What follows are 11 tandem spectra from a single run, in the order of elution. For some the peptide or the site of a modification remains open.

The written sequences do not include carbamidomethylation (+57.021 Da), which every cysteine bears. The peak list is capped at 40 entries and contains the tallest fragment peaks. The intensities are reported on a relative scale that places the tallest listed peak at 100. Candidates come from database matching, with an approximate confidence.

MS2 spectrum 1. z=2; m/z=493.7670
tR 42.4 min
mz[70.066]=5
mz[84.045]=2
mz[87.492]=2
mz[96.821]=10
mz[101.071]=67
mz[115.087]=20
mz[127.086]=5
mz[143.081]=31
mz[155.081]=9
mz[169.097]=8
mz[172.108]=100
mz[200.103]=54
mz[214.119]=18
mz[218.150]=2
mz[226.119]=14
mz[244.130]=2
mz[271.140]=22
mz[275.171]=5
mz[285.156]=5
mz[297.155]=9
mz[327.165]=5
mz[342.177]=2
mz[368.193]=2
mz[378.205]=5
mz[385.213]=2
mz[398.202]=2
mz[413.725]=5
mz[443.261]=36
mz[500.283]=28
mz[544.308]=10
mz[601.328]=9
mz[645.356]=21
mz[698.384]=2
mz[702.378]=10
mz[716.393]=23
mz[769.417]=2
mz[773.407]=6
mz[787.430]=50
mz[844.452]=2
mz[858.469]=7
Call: not identified

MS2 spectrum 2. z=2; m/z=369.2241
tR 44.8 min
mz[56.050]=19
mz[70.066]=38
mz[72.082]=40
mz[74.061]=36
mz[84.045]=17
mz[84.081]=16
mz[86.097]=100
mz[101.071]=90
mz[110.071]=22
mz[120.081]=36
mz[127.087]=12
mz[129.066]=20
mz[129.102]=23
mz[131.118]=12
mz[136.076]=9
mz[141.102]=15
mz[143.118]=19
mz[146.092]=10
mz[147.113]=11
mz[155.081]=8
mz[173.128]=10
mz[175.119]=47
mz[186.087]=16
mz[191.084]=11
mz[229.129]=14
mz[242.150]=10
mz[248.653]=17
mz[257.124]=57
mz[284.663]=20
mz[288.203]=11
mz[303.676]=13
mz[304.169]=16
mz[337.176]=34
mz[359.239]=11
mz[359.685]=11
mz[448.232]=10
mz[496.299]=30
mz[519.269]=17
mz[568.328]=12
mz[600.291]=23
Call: no confident match

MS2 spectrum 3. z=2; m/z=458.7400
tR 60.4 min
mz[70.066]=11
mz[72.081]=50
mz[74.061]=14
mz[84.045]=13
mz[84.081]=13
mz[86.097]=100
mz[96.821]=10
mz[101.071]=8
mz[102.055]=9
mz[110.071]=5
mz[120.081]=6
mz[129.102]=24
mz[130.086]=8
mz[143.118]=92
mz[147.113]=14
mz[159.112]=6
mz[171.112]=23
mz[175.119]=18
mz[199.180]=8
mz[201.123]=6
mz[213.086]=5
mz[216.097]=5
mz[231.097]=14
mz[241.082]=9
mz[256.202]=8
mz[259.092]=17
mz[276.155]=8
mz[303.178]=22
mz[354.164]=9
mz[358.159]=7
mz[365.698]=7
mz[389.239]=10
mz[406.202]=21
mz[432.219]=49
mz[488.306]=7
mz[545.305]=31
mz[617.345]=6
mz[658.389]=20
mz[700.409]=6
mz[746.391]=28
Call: EELIEQR
Conf.: 90%
Formula: C38H65N11O15
Peak labels:
84.045	imm E-H2O
86.097	imm L/I
101.071	imm Q
102.055	a1
175.119	y1
231.097	a2
241.082	b2-H2O
259.092	b2
303.178	y2
354.164	b3-H2O
432.219	y3
545.305	y4
658.389	y5

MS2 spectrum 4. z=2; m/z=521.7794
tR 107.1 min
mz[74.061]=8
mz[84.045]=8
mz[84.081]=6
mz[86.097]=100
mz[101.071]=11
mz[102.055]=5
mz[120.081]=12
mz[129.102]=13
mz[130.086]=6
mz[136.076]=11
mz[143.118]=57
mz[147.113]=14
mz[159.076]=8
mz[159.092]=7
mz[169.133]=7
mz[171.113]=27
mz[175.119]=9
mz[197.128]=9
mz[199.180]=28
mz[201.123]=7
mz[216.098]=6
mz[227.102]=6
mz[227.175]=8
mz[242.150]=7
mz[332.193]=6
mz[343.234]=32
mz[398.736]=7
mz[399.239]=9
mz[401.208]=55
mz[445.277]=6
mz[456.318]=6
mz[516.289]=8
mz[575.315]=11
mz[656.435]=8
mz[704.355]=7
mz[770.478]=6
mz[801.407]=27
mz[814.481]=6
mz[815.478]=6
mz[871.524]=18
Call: AGLPEELTGR
Conf.: 75%
Peak labels:
74.061	imm T
84.045	imm E-H2O
86.097	imm L/I
101.071	a2
102.055	imm E
175.119	y1
242.150	b3
401.208	y7^2+
575.315	y5
704.355	y6
801.407	y7

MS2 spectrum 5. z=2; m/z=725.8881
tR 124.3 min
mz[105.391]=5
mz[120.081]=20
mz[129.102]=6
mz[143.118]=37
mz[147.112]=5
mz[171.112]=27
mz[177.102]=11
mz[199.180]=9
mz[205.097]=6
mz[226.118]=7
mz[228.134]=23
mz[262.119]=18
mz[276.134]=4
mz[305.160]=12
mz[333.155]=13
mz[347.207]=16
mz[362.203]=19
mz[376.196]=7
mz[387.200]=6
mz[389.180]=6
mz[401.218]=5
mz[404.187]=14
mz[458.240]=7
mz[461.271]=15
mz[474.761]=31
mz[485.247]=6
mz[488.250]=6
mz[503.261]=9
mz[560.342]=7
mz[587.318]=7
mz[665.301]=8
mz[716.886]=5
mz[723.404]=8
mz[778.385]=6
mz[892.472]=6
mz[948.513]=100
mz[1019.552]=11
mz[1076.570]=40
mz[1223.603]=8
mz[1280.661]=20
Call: unassigned

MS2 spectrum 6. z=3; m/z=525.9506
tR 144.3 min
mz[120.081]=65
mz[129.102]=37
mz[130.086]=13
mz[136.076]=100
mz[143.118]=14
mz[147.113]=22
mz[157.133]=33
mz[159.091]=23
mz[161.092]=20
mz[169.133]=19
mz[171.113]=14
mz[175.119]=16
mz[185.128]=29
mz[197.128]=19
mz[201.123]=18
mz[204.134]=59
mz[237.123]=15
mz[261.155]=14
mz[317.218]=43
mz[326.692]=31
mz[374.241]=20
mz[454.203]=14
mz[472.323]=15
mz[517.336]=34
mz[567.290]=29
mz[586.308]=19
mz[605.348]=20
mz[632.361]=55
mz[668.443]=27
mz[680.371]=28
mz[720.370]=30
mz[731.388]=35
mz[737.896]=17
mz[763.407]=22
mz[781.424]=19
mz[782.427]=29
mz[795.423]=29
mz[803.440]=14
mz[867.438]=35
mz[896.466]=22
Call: no reliable match

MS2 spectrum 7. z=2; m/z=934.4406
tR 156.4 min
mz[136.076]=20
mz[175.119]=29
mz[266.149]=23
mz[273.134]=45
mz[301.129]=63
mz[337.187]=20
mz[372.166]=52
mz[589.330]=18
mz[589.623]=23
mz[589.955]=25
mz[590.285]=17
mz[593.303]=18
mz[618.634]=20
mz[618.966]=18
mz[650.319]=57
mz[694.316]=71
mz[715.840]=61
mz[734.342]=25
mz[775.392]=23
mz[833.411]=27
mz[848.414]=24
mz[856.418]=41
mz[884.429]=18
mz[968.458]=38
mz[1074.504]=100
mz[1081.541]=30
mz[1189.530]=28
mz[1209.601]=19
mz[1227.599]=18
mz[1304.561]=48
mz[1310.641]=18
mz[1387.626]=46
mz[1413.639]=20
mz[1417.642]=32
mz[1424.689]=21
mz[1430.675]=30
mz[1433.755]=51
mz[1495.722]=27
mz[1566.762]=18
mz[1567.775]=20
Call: no reliable match

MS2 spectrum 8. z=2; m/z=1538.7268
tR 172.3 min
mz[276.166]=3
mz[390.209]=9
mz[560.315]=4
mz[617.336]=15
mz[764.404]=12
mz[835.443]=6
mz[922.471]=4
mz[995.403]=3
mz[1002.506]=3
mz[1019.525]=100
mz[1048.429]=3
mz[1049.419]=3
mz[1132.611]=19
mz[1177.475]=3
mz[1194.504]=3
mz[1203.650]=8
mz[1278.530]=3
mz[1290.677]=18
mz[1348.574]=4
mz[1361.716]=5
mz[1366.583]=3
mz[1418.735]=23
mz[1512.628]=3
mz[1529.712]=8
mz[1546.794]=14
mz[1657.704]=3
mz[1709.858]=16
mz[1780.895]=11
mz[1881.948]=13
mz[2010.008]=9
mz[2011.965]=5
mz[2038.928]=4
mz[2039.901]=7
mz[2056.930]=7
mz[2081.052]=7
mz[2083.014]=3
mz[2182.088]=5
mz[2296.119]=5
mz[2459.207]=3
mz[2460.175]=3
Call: unknown

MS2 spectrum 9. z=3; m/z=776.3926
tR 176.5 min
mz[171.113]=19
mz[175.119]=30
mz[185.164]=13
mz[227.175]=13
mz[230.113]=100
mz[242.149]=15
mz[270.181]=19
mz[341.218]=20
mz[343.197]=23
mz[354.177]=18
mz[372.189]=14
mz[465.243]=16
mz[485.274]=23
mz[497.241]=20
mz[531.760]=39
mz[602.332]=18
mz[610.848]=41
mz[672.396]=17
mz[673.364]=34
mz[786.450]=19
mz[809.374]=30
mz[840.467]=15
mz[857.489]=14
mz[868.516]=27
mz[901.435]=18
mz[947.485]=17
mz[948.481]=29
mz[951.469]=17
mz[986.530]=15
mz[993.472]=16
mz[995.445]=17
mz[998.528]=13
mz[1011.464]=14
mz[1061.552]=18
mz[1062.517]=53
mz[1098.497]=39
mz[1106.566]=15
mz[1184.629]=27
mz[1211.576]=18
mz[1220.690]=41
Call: unknown

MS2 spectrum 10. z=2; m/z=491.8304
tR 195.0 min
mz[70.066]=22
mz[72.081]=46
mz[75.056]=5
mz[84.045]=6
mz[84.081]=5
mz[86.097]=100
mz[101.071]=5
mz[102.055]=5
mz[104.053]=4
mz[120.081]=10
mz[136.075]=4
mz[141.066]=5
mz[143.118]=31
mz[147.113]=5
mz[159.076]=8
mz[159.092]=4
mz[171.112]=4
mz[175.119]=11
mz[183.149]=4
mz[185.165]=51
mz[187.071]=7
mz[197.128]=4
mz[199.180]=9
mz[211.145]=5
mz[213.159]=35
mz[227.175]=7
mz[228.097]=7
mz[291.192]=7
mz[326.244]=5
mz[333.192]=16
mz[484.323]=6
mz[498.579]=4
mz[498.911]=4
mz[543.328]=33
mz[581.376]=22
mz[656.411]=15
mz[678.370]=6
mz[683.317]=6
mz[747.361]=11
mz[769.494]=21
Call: unidentified

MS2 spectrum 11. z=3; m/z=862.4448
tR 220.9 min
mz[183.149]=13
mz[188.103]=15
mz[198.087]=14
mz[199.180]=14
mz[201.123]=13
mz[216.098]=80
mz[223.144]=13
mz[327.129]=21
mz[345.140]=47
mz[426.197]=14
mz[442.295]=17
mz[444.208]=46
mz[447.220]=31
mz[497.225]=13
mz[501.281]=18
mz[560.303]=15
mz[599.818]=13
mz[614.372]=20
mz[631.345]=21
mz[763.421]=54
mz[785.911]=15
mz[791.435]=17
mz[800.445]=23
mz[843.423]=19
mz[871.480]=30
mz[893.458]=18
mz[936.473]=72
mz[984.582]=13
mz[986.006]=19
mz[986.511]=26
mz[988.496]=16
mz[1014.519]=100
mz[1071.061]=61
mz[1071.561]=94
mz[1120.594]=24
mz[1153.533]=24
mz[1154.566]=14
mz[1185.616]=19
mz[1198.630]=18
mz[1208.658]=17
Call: no reliable match

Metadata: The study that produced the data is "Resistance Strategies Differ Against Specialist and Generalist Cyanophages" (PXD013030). The sample was digested using trypsin. MS2 spectra: HCD, acquired on Q Exactive.